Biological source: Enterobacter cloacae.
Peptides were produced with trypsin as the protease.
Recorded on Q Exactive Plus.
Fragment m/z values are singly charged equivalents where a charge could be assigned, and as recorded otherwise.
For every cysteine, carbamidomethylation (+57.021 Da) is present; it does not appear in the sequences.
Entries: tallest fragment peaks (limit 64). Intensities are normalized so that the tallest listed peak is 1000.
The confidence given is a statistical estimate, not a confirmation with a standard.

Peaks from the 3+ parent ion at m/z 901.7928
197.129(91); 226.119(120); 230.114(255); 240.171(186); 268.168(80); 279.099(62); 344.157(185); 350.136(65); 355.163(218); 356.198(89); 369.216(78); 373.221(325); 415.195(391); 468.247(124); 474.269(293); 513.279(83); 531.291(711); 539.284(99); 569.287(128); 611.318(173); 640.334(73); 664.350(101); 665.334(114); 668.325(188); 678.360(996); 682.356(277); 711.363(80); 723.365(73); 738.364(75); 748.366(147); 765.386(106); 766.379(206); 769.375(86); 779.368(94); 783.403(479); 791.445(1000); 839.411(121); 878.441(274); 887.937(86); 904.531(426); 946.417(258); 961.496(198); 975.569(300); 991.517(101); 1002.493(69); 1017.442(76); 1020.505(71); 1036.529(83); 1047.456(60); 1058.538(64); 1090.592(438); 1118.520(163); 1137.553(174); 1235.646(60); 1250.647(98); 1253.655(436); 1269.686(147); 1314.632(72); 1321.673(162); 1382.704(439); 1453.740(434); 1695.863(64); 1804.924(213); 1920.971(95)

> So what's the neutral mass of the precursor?
2702.357 Da; that is (m/z − 1.00728) times 3.

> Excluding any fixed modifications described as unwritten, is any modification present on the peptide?
No modifications to list.

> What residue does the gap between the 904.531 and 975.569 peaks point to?
That is a gap of 71.038, so it matches alanine (A) (residue mass 71.037).

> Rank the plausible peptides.
  TQNAPVATPQELAEYDAIIFGTPTR (firm, 99%)

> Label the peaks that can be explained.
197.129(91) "internal PV"; 226.119(120) "internal PQ"; 230.114(255) "b2"; 240.171(186) "n/a"; 268.168(80) "internal APV"; 279.099(62) "internal YD"; 344.157(185) "b3"; 350.136(65) "internal YDA"; 355.163(218) "internal PQE"; 356.198(89) "y3-NH3"; 369.216(78) "internal PVAT"; 373.221(325) "y3"; 415.195(391) "b4"; 468.247(124) "internal PQEL"; 474.269(293) "y4"; 513.279(83) "y5-H2O"; 531.291(711) "y5"; 539.284(99) "internal PQELA"; 569.287(128) "n/a"; 611.318(173) "b6"; 640.334(73) "n/a"; 664.350(101) "b7-H2O"; 665.334(114) "b7-NH3"; 668.325(188) "internal PQELAE"; 678.360(996) "y6"; 682.356(277) "b7"; 711.363(80) "n/a"; 723.365(73) "n/a"; 738.364(75) "n/a"; 748.366(147) "n/a"; 765.386(106) "b8-H2O"; 766.379(206) "b8-NH3"; 769.375(86) "n/a"; 779.368(94) "n/a"; 783.403(479) "b8"; 791.445(1000) "y7"; 839.411(121) "n/a"; 878.441(274) "n/a"; 887.937(86) "n/a"; 904.531(426) "y8"; 946.417(258) "n/a"; 961.496(198) "n/a"; 975.569(300) "y9"; 991.517(101) "n/a"; 1002.493(69) "n/a"; 1017.442(76) "n/a"; 1020.505(71) "n/a"; 1036.529(83) "n/a"; 1047.456(60) "n/a"; 1058.538(64) "n/a"; 1090.592(438) "y10"; 1118.520(163) "n/a"; 1137.553(174) "b11"; 1235.646(60) "y11-H2O"; 1250.647(98) "b12"; 1253.655(436) "y11"; 1269.686(147) "n/a"; 1314.632(72) "n/a"; 1321.673(162) "b13"; 1382.704(439) "y12"; 1453.740(434) "y13"; 1695.863(64) "y15"; 1804.924(213) "n/a"; 1920.971(95) "y17"